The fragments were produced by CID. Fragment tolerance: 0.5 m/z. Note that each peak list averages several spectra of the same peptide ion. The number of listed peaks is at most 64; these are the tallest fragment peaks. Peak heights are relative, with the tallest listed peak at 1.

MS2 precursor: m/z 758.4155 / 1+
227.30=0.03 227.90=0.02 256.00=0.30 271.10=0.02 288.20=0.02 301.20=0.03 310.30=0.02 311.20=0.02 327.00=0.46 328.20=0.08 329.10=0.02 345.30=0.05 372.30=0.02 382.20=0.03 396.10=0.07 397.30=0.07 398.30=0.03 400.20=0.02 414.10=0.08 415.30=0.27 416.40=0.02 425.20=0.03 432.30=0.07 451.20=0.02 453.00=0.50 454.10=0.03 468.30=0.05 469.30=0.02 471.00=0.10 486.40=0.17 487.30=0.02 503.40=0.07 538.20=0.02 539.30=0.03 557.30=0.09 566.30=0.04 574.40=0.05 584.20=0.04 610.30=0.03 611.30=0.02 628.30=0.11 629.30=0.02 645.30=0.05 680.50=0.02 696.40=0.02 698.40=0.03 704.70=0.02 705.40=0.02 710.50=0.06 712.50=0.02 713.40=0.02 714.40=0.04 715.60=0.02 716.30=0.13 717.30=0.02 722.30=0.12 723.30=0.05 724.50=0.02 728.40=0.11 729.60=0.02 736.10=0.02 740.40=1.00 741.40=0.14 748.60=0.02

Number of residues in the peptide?
Its length is 8 residues.

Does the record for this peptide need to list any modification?
Yes. Modification entry: acetylation on the N-terminus.

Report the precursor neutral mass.
757.408 Da, from (m/z − 1.00728) × 1.

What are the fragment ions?
- 256.00: b3
- 327.00: b4
- 453.00: b6-H2O
- 454.10: b6-H2O 13C
- 471.00: b6
- 557.30: y6-NH3
- 628.30: y7-NH3
- 629.30: y7-NH3 13C
- 740.40: precursor-H2O

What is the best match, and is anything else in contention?
[+42.0106]-AAAASGLR
Estimated probability: 99%

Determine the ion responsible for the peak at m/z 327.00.
The peak at m/z 327.00 is b4: the first 4 residues (AAAA), charge 1+.

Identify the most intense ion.
For m/z 740.40, the assignment is precursor-H2O: the whole peptide after loss of water.